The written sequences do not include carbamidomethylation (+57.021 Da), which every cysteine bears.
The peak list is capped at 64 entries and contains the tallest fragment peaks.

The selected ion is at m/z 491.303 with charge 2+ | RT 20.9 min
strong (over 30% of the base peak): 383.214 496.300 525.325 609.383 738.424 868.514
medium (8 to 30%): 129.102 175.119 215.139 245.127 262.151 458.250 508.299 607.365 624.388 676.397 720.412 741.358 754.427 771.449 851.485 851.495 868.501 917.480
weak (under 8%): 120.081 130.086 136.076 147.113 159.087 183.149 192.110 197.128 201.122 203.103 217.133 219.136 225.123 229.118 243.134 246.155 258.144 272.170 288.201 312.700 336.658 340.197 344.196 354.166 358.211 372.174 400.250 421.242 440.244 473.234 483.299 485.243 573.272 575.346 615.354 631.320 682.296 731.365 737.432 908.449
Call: LPFVPRPR
Estimated probability: 99%
Mods: none | Theoretical neutral mass: 980.5920 Da | Cleavages seen: 6 of 7 | Precursor neutral mass: 980.591 Da | Stretches of unproven order: P5-R6
Peaks accounted for:
- 175.119: y1
- 272.170: y2
- 525.325: y4
- 624.388: y5
- 312.700: y5++
- 771.449: y6
- 868.514: y7
- 358.211: b3
- 508.299: y4-NH3
- 607.365: y5-NH3
- 754.427: y6-NH3
- 851.485: y7-NH3
- 340.197: b3-H2O
- 183.149: a2
- 344.196: internal PFV
- 120.081: imm(F)

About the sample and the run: This one is from Chlamydomonas reinhardtii. Sample details: material: cells, membrane-enriched pellet; treatment: control (UV-B blocked); time: 16 h; medium: High Salt Medium. Proteins were subjected to digestion with trypsin. The measurements were made on Q Exactive HF.